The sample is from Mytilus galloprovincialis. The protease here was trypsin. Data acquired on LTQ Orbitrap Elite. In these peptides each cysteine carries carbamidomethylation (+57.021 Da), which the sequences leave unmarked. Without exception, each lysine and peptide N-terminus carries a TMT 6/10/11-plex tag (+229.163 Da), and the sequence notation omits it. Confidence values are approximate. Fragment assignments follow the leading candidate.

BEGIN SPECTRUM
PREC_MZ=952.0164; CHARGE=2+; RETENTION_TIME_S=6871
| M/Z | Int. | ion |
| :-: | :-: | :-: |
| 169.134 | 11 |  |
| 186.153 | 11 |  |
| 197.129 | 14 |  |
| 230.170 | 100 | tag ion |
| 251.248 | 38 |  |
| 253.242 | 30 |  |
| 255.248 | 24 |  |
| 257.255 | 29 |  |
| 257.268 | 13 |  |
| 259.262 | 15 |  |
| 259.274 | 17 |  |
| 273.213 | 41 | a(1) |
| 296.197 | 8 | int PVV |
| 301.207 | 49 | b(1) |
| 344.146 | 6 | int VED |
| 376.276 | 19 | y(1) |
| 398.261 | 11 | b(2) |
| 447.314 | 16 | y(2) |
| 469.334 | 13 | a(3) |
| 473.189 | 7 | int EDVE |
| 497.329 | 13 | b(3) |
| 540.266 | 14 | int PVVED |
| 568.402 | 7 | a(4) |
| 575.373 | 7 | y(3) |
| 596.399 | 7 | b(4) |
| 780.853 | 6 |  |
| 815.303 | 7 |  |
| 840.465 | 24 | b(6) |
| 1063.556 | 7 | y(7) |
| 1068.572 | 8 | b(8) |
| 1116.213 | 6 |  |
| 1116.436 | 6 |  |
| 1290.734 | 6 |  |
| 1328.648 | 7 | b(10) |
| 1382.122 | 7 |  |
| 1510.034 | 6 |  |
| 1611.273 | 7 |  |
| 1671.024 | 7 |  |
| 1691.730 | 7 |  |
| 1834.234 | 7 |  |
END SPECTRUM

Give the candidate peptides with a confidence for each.
APVVEDVEMEQAK (0.99)

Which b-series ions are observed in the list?
b1, b2, b3, b4, b6, b8 and b10.